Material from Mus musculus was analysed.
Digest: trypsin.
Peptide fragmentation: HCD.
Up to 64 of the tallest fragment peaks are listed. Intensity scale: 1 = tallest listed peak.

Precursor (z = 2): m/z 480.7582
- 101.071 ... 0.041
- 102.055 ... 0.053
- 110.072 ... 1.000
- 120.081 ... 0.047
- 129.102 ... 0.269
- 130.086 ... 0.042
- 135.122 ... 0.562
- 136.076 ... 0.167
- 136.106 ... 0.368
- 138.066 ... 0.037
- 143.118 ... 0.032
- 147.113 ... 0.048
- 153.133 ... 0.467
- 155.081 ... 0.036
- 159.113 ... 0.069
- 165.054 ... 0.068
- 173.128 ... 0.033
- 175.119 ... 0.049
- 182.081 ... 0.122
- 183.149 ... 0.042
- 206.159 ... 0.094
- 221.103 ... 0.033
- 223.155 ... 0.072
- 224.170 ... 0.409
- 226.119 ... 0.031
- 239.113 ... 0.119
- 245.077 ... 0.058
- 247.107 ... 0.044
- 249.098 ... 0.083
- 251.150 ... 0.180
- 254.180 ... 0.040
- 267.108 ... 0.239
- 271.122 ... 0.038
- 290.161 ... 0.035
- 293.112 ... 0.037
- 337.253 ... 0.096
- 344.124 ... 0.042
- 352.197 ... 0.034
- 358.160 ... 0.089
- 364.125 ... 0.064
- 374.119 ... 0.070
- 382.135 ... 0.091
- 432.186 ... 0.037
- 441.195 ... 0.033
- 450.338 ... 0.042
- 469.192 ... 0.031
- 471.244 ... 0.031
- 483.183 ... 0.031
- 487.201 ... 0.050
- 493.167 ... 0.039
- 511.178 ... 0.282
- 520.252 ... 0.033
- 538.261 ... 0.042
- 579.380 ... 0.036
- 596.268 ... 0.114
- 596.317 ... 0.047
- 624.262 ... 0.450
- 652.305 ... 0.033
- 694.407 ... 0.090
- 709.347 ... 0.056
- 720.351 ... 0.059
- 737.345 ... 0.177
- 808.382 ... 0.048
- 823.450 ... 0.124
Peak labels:
153.133  y1
224.170  y2
337.253  y3
450.338  y4
579.380  y5
694.407  y6
823.450  y7
267.108  b2
382.135  b3
511.178  b4
624.262  b5
737.345  b6
808.382  b7
135.122  y1-H2O
136.106  y1-NH3
206.159  y2-H2O
249.098  b2-H2O
364.125  b3-H2O
493.167  b4-H2O
239.113  a2
483.183  a4
596.268  a5
709.347  a6
245.077  int(ED)
358.160  int(DEL)
374.119  int(EDE)
471.244  int(DELL)
487.201  int(EDEL)
102.055  E immonium
110.072  H immonium
Candidate: HEDELLAK(+6.02)
Conf.: 99%
Other possibilities: -
PTMs: a heavy SILAC label on K8; Molecular formula: C35[13C]6H67N11O15; Explained intensity: 73%; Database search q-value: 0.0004; From protein: Myosin-9 (Myh9, Q8VDD5); Position in protein: 843-850; Protein's organism: Mus musculus; Observed mass: 959.502 Da; Order not fixed by the main ion series: none